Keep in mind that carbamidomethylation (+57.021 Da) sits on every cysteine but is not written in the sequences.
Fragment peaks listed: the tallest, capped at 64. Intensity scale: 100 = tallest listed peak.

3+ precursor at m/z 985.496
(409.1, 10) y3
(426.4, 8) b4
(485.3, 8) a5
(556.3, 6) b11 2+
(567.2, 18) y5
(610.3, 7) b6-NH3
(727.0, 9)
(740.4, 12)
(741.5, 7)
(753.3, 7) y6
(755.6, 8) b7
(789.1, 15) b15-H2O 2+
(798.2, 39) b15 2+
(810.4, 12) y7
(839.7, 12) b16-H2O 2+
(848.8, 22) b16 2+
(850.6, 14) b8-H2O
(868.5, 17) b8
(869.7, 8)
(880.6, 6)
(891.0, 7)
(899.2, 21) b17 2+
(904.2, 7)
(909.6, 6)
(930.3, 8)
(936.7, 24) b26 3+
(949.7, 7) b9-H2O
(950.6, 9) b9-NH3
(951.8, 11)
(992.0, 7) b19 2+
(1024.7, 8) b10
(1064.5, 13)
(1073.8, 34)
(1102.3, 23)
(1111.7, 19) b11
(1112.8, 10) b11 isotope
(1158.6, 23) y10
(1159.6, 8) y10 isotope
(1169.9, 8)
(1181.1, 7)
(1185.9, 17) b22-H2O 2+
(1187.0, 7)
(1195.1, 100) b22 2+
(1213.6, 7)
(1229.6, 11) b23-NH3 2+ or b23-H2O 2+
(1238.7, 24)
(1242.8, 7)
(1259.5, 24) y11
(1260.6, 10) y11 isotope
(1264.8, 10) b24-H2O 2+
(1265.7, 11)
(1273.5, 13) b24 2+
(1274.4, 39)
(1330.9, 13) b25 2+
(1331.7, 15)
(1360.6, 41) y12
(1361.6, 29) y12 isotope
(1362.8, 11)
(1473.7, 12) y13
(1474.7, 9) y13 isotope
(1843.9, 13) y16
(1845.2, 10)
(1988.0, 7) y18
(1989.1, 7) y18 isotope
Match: KVVVSNKIVGSPCLLTTGQYGWSANM(ox)E
How sure: 0.99
Bond coverage: 17 of 26; Observed mass: 2953.466 Da; Order not fixed by the main ion series: K1-V4, S5-K7, P12-L14, G18-Q19, S23-A24

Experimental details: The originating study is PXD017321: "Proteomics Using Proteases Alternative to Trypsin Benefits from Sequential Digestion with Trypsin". Sample source (organism): Schizosaccharomyces pombe OY26. The sample: strain: oy26; material: whole cell lysate; extract: in-gel digest with GluC. The enzyme used for digestion was Glu-C. MS/MS on LTQ Orbitrap Elite, fragmentation by CID. Expect fragment mass errors of up to 0.5 m/z.